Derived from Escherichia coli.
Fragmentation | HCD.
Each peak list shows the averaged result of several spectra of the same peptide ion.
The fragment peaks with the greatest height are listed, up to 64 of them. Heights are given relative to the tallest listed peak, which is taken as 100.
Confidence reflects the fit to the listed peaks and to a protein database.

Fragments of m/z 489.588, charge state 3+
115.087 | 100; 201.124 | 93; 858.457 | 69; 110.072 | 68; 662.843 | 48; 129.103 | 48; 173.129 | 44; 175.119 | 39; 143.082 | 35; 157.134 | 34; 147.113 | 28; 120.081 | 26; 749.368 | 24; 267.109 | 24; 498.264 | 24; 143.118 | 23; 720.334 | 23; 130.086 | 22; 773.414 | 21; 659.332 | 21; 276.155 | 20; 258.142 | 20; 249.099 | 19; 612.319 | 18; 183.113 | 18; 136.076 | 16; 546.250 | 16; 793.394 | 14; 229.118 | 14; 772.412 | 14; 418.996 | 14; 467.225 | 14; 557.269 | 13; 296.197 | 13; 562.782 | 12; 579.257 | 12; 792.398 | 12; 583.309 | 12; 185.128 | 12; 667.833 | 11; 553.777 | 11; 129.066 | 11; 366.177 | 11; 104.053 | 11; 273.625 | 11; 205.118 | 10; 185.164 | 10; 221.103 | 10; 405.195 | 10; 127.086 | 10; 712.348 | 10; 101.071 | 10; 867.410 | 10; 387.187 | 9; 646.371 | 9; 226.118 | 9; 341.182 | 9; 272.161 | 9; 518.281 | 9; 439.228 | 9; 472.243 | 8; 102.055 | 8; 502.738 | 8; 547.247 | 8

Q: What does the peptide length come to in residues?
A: 12 residues in total.

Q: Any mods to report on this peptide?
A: Reportable modification: yes; carbamylation on the N-terminus.

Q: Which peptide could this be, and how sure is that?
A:
#1 (+43.01)-VTVEHPDKLEEK (0.99)

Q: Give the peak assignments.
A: immonium E 102.055; immonium H 110.072; a1 115.087; y1-H2O 129.103; y1-NH3 130.086; b1 143.082; y1 147.113; b2-H2O 226.118; y2-H2O 258.142; y2 276.155; int(PDK) 341.182; int(VEH) 366.177; y3-H2O 387.187; y3 405.195; int(TVEH) 467.225; b4 472.243; y8²⁺ 498.264; y4 518.281; y9-H2O²⁺ 553.777; y9²⁺ 562.782; int(PDKLE) 583.309; y10²⁺ 612.319; y5 646.371; y11²⁺ 662.843; int(PDKLEE) 712.348; y7 858.457

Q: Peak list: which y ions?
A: y1, y2, y3, y4, y5, y7, y8, y9, y10 and y11.

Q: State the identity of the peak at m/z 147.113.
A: The ion observed at m/z 147.113 is y1. It represents the last residue (K), charge 1+.

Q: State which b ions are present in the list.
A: b1 and b4.

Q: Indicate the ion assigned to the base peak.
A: m/z: 115.087 | Ion: a1 | Description: the first residue (V), charge 1+, minus CO